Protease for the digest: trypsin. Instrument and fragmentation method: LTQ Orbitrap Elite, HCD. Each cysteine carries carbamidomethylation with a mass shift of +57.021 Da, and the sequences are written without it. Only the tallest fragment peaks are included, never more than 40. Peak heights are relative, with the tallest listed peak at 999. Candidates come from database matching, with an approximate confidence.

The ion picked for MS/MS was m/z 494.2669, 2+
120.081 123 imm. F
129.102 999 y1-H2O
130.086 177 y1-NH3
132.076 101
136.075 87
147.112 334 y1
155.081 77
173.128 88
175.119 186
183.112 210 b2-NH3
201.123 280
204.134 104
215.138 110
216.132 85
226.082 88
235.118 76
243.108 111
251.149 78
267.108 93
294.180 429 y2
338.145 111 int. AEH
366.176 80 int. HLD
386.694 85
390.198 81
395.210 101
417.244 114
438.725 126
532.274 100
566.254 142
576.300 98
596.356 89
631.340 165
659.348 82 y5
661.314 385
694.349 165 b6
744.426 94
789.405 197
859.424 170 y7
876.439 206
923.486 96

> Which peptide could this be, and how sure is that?
KAEHLDFK
Est. probability: 99%
Other contenders: -

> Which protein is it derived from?
E3 SUMO-protein ligase RanBP2 (RANBP2, P49792), residues 3178 to 3185.

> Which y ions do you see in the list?
y1, y2, y5 and y7.

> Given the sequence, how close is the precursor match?
+0.7 ppm, based on a calculated m/z of 494.2665.

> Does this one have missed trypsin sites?
1 left uncut: after K1.